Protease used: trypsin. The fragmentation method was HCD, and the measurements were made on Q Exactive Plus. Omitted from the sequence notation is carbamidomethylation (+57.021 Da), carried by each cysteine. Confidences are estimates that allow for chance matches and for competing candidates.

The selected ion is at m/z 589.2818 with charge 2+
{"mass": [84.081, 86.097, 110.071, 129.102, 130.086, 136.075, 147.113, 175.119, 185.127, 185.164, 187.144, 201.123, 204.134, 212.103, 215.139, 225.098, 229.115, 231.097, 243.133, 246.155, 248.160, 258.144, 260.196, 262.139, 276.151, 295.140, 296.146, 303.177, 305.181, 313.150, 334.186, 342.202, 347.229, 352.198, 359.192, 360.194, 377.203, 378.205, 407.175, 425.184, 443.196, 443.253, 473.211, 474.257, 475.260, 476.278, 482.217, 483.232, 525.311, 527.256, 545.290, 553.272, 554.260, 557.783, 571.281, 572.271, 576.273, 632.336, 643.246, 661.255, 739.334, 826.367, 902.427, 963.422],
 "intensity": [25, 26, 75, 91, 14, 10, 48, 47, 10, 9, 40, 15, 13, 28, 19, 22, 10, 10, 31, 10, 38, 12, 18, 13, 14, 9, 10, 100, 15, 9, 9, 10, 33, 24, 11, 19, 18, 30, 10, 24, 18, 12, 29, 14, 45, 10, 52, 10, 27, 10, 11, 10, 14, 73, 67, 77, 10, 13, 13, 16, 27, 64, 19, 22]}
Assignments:
- y2, 303.177
- imm(H), 110.071
- y7, 826.367
- y8++, 482.217
- y1, 175.119
- a2, 187.144
- y8-H2O++, 473.211
- y6, 739.334
- imm(L/I), 86.097
- b3, 352.198
- y8, 963.422
- b2, 215.139
- y5, 576.273
- imm(Y), 136.075
- b3-H2O, 334.186
Possible identities:
  TIHSYTGDQR, 0.99
Mods: none
Chemical formula: C49H76N16O18
Calculated mass: 1176.5523 Da
Explained intensity: 34%
Cleavages seen: 6 of 9
Observed mass: 1176.549 Da
Order taken from the database: T1-I2, T6-D8